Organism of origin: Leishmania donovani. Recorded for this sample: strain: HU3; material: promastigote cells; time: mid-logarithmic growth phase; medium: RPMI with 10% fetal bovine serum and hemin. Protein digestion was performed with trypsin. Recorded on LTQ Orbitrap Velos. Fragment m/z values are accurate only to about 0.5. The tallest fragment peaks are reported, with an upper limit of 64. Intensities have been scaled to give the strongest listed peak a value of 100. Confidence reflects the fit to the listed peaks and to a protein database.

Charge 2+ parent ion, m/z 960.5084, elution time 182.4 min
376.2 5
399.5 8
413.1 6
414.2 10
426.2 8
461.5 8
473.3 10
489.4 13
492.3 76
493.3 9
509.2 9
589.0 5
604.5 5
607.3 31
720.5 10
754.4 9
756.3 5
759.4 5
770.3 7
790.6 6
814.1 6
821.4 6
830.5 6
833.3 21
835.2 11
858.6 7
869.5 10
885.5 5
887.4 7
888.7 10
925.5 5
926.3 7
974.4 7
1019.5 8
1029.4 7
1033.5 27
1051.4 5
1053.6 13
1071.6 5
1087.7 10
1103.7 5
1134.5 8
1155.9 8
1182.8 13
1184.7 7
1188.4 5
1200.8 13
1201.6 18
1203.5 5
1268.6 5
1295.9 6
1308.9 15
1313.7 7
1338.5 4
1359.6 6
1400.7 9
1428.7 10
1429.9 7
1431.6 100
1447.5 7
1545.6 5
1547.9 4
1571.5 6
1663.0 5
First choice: LMMLPSDVSLLLDPGYR (secure)
PTMs: none; Chemical formula: C86H142N20O25S2; Theoretical neutral mass: 1918.9896 Da; Precursor mass error: +6.6 ppm; Explained intensity: 55%; Cleavages seen: 8 of 16; Neutral mass: 1919.002 Da
Fragment ions: 376.2 [b_3], 489.4 [b_4], 492.3 [y_4], 493.3 [y_4 isotope], 607.3 [y_5], 720.5 [y_6], 770.3 [b_7-H2O], 833.3 [y_7], 869.5 [b_8-H2O], 887.4 [b_8], 974.4 [b_9], 1033.5 [y_9], 1087.7 [b_10], 1182.8 [b_11-H2O], 1200.8 [b_11], 1295.9 [b_12-H2O], 1313.7 [b_12], 1400.7 [a_13], 1428.7 [b_13], 1431.6 [y_13]